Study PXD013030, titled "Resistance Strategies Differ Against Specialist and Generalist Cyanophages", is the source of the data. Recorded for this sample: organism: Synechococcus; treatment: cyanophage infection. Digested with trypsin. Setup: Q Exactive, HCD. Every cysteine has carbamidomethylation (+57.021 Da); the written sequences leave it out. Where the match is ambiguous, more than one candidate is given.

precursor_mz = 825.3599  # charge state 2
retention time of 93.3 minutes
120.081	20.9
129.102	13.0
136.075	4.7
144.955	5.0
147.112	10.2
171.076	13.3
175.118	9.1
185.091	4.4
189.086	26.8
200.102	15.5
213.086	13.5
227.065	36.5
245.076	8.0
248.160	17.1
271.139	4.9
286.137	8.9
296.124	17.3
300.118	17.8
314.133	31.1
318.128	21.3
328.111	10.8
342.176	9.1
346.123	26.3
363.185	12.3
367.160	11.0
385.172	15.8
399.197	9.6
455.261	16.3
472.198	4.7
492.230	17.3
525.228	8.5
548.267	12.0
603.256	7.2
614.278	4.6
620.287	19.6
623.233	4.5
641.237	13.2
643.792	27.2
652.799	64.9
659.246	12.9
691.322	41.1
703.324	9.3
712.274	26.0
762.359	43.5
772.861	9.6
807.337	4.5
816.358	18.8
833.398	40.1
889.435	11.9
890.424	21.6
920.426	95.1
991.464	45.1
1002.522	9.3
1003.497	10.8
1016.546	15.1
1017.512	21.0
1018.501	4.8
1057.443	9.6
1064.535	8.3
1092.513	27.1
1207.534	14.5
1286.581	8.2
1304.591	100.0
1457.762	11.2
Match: (ac)-SDTPDTASAAAQEDTK
P(correct): 99%
Modified residues: acetylation on the N-terminus
Elemental formula: C65H104N18O32
Error: -0.7 ppm
Explained intensity: 74%
Backbone bonds with an ion: 14 of 15
Measured neutral mass: 1648.705 Da
Matched peaks: 129.10: y1-18, 147.11: y1, 185.09: internal PD-28, 200.10: internal AQ, 213.09: internal PD, 227.07: b2-18, 245.08: b2, 248.16: y2, 271.14: internal AAQ, 296.12: internal DTP-18, 314.13: internal DTP, 318.13: a3, 328.11: b3-18, 342.18: internal AAAQ, 346.12: b3, 363.19: y3, 385.17: internal PDTA, 472.20: internal PDTAS, 492.23: y4, 603.26: y5-17, 620.29: y5, 641.24: b6-18, 643.79: y13-18(2+), 652.80: y13(2+), 659.25: b6, 691.32: y6, 703.32: y14(2+), 712.27: b7-18, 762.36: y7, 816.36: parent-18(2+), 833.40: y8, 920.43: y9, 991.46: y10, 1092.51: y11, 1207.53: y12, 1286.58: y13-18, 1304.59: y13